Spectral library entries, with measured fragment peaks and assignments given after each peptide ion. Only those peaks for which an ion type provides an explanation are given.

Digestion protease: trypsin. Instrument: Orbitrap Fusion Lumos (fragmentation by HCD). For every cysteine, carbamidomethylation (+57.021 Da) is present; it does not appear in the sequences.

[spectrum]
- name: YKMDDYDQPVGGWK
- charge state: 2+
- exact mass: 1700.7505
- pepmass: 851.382
| MZ | Intensity | annotation |
| :--- | :--- | :--- |
| 129.103 | 100 | y1-H2O |
| 130.087 | 5 | y1-NH3 |
| 136.076 | 16 | Y immonium |
| 147.113 | 10 | y1 |
| 159.092 | 7 | W immonium |
| 216.099 | 3 | internal DQ-CO |
| 244.094 | 6 | internal DQ |
| 275.140 | 8 | b2-NH3 |
| 292.167 | 28 | b2 |
| 333.193 | 6 | y2 |
| 362.103 | 3 | internal MDD |
| 390.215 | 7 | y3 |
| 405.197 | 3 | b3-H2O |
| 423.208 | 13 | b3 |
| 447.237 | 25 | y4 |
| 538.235 | 6 | b4 |
| 643.358 | 39 | y6 |
| 653.262 | 6 | b5 |
| 754.392 | 14 | y7-NH3 |
| 769.853 | 11 | y13++ |
| 771.417 | 7 | y7 |
| 886.443 | 9 | y8 |
| 931.352 | 5 | b7 |
| 1049.508 | 13 | y9 |
| 1059.411 | 5 | b8 |
| 1164.534 | 9 | y10 |
| 1279.561 | 14 | y11 |
| 1410.601 | 20 | y12 |
Posterior probability: 0.99

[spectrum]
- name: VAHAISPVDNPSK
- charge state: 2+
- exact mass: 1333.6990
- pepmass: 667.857
| MZ | Intensity | annotation |
| :--- | :--- | :--- |
| 110.072 | 73 | H immonium |
| 129.103 | 36 | y1-H2O |
| 147.113 | 11 | y1 |
| 181.109 | 13 | internal AH-CO |
| 209.104 | 56 | internal AH |
| 216.135 | 7 | y2-H2O |
| 234.146 | 7 | y2 |
| 280.142 | 12 | internal AHA |
| 308.173 | 100 | b3 |
| 313.188 | 6 | y3-H2O |
| 322.189 | 10 | internal HAI |
| 331.199 | 43 | y3 |
| 351.216 | 12 | a4 |
| 379.211 | 70 | b4 |
| 393.226 | 7 | internal AHAI |
| 426.201 | 7 | internal PVDN |
| 445.243 | 31 | y4 |
| 464.300 | 8 | a5 |
| 492.295 | 30 | b5 |
| 560.270 | 12 | y5 |
| 561.317 | 8 | b6-H2O |
| 579.327 | 16 | b6 |
| 582.806 | 57 | y11++ |
| 618.324 | 10 | y12++ |
| 739.367 | 6 | y7-NH3 |
| 756.391 | 41 | y7 |
| 843.423 | 62 | y8 |
| 890.477 | 7 | b9 |
| 956.507 | 48 | y9 |
| 1004.519 | 8 | b10 |
| 1027.545 | 44 | y10 |
Posterior probability: 0.99

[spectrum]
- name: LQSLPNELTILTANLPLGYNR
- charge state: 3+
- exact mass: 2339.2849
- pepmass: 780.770
| MZ | Intensity | annotation |
| :--- | :--- | :--- |
| 225.124 | 6 | b2-NH3 |
| 242.150 | 26 | b2 |
| 287.136 | 6 | internal TAN |
| 311.172 | 11 | b3-H2O |
| 329.183 | 12 | b3 |
| 341.147 | 7 | internal PNE |
| 360.196 | 19 | y6++ |
| 424.257 | 12 | b4-H2O |
| 442.267 | 7 | b4 |
| 454.231 | 7 | internal LPNE |
| 509.248 | 11 | y4 |
| 622.333 | 6 | y5 |
| 719.385 | 100 | y6 |
| 832.465 | 14 | y7 |
| 946.511 | 30 | y8 |
| 978.526 | 10 | b9-H2O |
| 996.535 | 6 | b9 |
| 1017.549 | 17 | y9 |
| 1091.611 | 6 | b10-H2O |
| 1109.623 | 6 | b10 |
| 1118.596 | 24 | y10 |
| 1214.661 | 5 | y11-NH3 |
| 1231.679 | 10 | y11 |
Posterior probability: 0.99

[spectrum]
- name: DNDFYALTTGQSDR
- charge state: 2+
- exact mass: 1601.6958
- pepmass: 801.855
| MZ | Intensity | annotation |
| :--- | :--- | :--- |
| 120.081 | 19 | F immonium |
| 136.076 | 48 | Y immonium |
| 175.119 | 31 | y1 |
| 207.113 | 7 | internal YA-CO |
| 212.067 | 7 | b2-H2O |
| 230.078 | 31 | b2 |
| 235.108 | 13 | internal YA |
| 327.095 | 8 | b3-H2O |
| 328.079 | 17 | b3-NH3 |
| 345.105 | 100 | b3 |
| 377.147 | 7 | internal NDF |
| 377.180 | 10 | y3 |
| 464.179 | 15 | a4 |
| 475.148 | 9 | b4-NH3 |
| 492.174 | 18 | b4 |
| 562.260 | 27 | y5 |
| 655.238 | 6 | b5 |
| 663.308 | 36 | y6 |
| 726.275 | 7 | b6 |
| 764.355 | 87 | y7 |
| 877.439 | 67 | y8 |
| 948.476 | 89 | y9 |
| 1111.539 | 56 | y10 |
| 1258.608 | 10 | y11 |
Posterior probability: 0.99

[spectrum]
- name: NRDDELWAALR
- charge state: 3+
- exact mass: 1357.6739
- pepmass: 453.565
| MZ | Intensity | annotation |
| :--- | :--- | :--- |
| 102.055 | 5 | E immonium |
| 158.093 | 4 | y1-NH3 |
| 159.092 | 93 | W immonium |
| 175.120 | 23 | y1 |
| 271.177 | 7 | y2-NH3 |
| 288.204 | 11 | y2 |
| 300.170 | 22 | y5-NH3++ |
| 308.683 | 4 | y5++ |
| 359.242 | 37 | y3 |
| 430.279 | 100 | y4 |
| 501.207 | 25 | b4 |
| 602.255 | 10 | a5 |
| 616.358 | 63 | y5 |
| 630.250 | 96 | b5 |
| 715.339 | 16 | a6 |
| 743.333 | 64 | b6 |
| 929.412 | 5 | b7 |
Posterior probability: 0.99